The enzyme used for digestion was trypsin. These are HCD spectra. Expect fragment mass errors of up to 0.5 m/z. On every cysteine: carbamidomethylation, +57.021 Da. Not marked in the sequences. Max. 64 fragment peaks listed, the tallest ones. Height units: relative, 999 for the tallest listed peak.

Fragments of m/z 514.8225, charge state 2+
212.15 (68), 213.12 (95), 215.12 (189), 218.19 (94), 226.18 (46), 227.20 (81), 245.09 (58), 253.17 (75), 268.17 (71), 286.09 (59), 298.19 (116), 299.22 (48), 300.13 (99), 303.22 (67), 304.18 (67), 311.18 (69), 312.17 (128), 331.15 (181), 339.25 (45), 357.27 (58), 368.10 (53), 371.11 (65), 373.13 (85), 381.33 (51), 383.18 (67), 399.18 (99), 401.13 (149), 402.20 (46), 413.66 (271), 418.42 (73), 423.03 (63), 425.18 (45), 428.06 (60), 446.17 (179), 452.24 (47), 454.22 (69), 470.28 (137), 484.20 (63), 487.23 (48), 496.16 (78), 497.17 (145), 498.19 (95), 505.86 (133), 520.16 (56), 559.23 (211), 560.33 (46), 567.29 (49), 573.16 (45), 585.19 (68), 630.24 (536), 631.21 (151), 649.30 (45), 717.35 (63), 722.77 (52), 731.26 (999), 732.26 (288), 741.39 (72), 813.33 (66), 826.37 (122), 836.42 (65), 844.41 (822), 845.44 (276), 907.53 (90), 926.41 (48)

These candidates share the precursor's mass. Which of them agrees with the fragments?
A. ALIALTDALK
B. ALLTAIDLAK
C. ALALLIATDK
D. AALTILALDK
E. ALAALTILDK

B: ALLTAIDLAK. b and y ions matched in the spectrum: 6 for A, 11 for B, 3 for C, 4 for D and 2 for E.

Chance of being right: 99%
Fragment ions:
ion	m/z
y2+	218.19
b3+	298.19
y3+	331.15
a4+	371.11
b4+	399.18
y8-H2O++	413.66
y4+	446.17
b5-H2O+	452.24
b5+	470.28
precursor-H2O++	505.86
y5+	559.23
y5+ 13C	560.33
y6+	630.24
y6+ 13C	631.21
y7+	731.26
y7+ 13C	732.26
y8-H2O+	826.37
y8+	844.41
y8+ 13C	845.44